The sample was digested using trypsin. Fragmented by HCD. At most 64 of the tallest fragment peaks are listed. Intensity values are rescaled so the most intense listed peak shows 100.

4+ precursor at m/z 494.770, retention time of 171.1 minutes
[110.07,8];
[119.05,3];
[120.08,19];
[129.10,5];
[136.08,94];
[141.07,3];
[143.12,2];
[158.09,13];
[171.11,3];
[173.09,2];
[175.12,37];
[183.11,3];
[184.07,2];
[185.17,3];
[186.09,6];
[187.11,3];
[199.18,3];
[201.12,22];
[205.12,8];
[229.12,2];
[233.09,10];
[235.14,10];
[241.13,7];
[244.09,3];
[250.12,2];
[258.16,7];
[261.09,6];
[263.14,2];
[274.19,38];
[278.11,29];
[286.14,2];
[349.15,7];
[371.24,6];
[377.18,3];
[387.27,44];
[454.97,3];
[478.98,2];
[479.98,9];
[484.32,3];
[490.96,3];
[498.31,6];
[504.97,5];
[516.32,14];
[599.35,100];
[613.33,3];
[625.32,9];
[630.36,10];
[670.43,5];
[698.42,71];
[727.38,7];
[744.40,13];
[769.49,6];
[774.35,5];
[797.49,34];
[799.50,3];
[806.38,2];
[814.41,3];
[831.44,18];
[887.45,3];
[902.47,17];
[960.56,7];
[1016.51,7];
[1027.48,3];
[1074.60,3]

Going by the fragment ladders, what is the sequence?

Precursor record: m/z 494.770 | charge 4+ | neutral mass 1975.051 Da.

y ions in order from the C-terminus, measured from water plus a proton (19.018):
y1 175.12: +156.10 = R
y2 274.19: +99.07 = V
y3 387.27: +113.08 = L/I
y4 516.32: +129.05 = E
y5 630.36: +114.04 = N
y6 744.40: +114.04 = N
y7 831.44: +87.04 = S
y8 902.47: +71.03 = A
y9 1016.51: +114.04 = N
Last y ion to MH+: 959.55 = an open gap

Starting from a proton (1.007), the b series reads from the N-terminus:
b2 258.16: +257.15 = a gap that could be E + K, or R + T
b3 371.24: +113.08 = L/I
b4 484.32: +113.08 = L/I
b5 599.35: +115.03 = D
b6 698.42: +99.07 = V
b7 797.49: +99.07 = V
b8 960.56: +163.07 = Y
b9 1074.60: +114.04 = N

Partial sequence: [257.15 Da]LLDVVYNASNNELVR. Each L may be isoleucine.

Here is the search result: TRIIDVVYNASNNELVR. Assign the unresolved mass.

257.15 Da is TR, whose residues add up to 257.149.
Total: 1975.049 Da calculated, 1975.051 Da from the precursor.

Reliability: 99%
Fragment matches:
* 136.08 = Imm-Y
* 158.09 = y1-NH3
* 175.12 = y1
* 186.09 = NA internal
* 201.12 = ID-CO internal
* 229.12 = ID internal
* 235.14 = VY-CO internal
* 241.13 = b2-NH3
* 244.09 = NE internal
* 250.12 = YN-CO internal
* 258.16 = b2
* 263.14 = VY internal
* 274.19 = y2
* 278.11 = YN internal
* 349.15 = YNA internal
* 371.24 = b3
* 377.18 = VYN internal
* 387.27 = y3
* 484.32 = b4
* 498.31 = y4-H2O
* 516.32 = y4
* 599.35 = b5
* 613.33 = y5-NH3
* 630.36 = y5
* 670.43 = a6
* 698.42 = b6
* 727.38 = y6-NH3
* 744.40 = y6
* 769.49 = a7
* 797.49 = b7
* 814.41 = y7-NH3
* 831.44 = y7
* 902.47 = y8
* 960.56 = b8
* 1016.51 = y9
* 1074.60 = b9